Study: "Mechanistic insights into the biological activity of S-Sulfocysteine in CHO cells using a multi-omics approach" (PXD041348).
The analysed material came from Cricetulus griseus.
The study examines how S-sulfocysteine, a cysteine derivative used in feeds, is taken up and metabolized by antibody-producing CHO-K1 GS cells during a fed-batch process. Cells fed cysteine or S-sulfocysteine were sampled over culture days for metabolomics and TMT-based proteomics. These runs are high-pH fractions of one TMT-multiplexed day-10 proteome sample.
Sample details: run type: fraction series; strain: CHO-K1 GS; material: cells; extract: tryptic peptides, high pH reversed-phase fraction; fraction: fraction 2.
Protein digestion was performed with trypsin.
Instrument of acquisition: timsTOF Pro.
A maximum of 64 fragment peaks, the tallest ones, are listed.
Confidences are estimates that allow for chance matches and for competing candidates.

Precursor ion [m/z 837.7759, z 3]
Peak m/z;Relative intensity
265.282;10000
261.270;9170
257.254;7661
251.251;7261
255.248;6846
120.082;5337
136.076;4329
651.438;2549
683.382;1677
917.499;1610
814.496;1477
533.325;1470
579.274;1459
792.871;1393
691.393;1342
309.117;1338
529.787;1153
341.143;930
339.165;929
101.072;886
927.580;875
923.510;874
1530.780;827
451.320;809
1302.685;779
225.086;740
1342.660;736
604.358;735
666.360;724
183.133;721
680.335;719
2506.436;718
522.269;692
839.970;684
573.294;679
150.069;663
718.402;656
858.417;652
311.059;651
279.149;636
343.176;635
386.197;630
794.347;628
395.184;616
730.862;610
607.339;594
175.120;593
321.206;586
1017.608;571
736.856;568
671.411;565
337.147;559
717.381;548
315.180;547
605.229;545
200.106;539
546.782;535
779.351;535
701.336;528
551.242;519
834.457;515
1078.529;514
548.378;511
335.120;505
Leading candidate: [TMTpro]-LDASETESFGNEIYTVK[TMTpro]
Chance of being right: 0.90
Not ruled out: none
Modified residues: a TMTpro tag on the N-terminus and a TMTpro tag on K17 | Formula: C99[13C]14H177N21[15N]4O38 | Mass error: +0.8 ppm | Matched intensity: 20% | Backbone bonds with an ion: 7 of 16 | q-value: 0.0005 | Observed mass: 2510.306 Da | Order not fixed by the main ion series: L1-D2, E5-E12, T15-V16
Explained peaks:
Imm-F 120.082
Imm-Y 136.076
y3 651.438
y4 814.496
b2 533.325
b4 691.393
y5 927.580
y1 451.320
b3 604.358